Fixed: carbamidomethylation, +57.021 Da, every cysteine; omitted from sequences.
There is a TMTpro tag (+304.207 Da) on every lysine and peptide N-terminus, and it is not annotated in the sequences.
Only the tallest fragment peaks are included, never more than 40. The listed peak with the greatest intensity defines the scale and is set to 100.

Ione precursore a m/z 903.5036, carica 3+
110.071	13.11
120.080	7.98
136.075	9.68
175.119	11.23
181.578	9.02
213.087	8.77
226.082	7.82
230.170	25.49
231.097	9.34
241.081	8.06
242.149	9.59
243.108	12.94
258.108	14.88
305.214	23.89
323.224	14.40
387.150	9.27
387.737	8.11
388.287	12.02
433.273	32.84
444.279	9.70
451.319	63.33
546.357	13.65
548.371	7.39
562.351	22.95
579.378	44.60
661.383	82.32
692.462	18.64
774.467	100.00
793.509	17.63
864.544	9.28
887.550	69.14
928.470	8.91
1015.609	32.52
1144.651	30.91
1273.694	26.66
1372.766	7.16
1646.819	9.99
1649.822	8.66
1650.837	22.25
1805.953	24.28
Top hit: QIDLLQEEVTENQATIQK 0.99
PTMs: only the fixed ones; Formula: C105[13C]14H200N26[15N]4O40; Error: +0.0 ppm; Share of listed intensity explained: 75%; Backbone bonds with an ion: 14 of 17; Species: Mus musculus; Measured neutral mass: 2707.489 Da
Fragment annotation: int TE-H2O = 213.087; int TE = 231.097; int LQ = 242.149; int NQ = 243.108; int QE = 258.108; tag ion = 305.214; int QEE = 387.150; b1 = 433.273; y1 = 451.319; b2 = 546.357; y2-NH3 = 562.351; y2 = 579.378; b3 = 661.383; y3 = 692.462; b4 = 774.467; y4 = 793.509; y5 = 864.544; b5 = 887.550; b6 = 1015.609; b7 = 1144.651; b8 = 1273.694; b9 = 1372.766

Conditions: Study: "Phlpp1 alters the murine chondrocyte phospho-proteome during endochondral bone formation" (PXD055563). The material is from Mus musculus. Recorded for this sample: material: chondrocytes; extract: total protein (unenriched); fraction: 09. Digested with trypsin. What were the spectra measured on? Orbitrap Fusion Lumos.